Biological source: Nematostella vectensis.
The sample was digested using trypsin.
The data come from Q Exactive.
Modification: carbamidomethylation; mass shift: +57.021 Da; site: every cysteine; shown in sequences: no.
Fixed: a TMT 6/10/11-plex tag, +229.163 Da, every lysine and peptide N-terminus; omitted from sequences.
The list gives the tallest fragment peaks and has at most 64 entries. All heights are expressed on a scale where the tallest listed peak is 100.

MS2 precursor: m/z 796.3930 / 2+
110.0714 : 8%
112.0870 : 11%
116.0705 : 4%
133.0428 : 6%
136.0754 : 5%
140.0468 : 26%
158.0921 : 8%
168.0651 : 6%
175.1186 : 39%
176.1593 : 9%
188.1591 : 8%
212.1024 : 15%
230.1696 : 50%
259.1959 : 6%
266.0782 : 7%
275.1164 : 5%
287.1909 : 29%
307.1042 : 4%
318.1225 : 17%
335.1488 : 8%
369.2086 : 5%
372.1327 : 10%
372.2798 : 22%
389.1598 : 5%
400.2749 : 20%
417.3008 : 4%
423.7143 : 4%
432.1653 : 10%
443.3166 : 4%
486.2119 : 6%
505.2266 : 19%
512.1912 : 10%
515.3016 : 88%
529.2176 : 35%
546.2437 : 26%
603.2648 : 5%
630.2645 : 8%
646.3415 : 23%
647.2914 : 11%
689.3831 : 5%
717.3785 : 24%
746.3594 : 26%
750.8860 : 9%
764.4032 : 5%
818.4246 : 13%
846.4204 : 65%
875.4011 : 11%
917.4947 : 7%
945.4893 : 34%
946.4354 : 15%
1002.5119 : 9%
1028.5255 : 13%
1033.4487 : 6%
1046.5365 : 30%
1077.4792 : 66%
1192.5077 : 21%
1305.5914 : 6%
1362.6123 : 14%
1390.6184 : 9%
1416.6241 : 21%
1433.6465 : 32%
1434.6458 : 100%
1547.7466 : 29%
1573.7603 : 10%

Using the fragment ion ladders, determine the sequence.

The precursor, m/z 796.3930 with charge state 2+, has neutral mass 1590.771 Da.

y ladder, starting at 19.018 for water plus a proton, read from the C-terminus:
y1 175.1186: +156.1008 = R
y2 335.1488: +160.0302 = C(+57.02)
y4 546.2437: +211.0949 = a gap that fits N + P (order open)
y5 647.2914: +101.0477 = T
y6 746.3594: +99.0680 = V
y7 875.4011: +129.0417 = E
y8 946.4354: +71.0343 = A
y9 1077.4792: +131.0438 = M
y10 1192.5077: +115.0285 = D
y11 1305.5914: +113.0837 = L/I
Subtract the last y ion from the whole peptide (MH+): 286.19 = G with the terminal +229.16

b series (read from the N-terminus; start 1.007, a proton):
b1 287.1909: +286.1836 = G with the terminal +229.16
b2 400.2749: +113.0840 = L/I
b3 515.3016: +115.0267 = D
b4 646.3415: +131.0399 = M
b5 717.3785: +71.0370 = A
b6 846.4204: +129.0419 = E
b7 945.4893: +99.0689 = V
b8 1046.5365: +101.0472 = T

The steps fix GLDMAEVT<gap 211.0949>CR, where a mass stands for residues that they leave open. Leu and Ile weigh the same, so both are written L.

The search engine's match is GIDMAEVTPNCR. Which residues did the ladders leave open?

Gap 211.0949 -> PN (211.096)
Calculated mass 1590.770 Da; observed 1590.771 Da.

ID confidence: 99%
Marked peaks: 112.0870: imm R-NH3, 133.0428: imm C(cam), 158.0921: y1-NH3, 175.1186: y1, 212.1024: internal PN, 230.1696: cleaved tag, 259.1959: a1, 287.1909: b1, 318.1225: y2-NH3, 335.1488: y2, 372.1327: internal PNC, 372.2798: a2, 400.2749: b2, 432.1653: y3-NH3, 515.3016: b3, 529.2176: y4-NH3, 546.2437: y4, 630.2645: y5-NH3, 646.3415: b4, 647.2914: y5, 689.3831: a5, 717.3785: b5, 746.3594: y6, 818.4246: a6, 846.4204: b6, 875.4011: y7, 917.4947: a7, 945.4893: b7, 946.4354: y8, 1028.5255: b8-H2O, 1046.5365: b8, 1077.4792: y9, 1192.5077: y10, 1305.5914: y11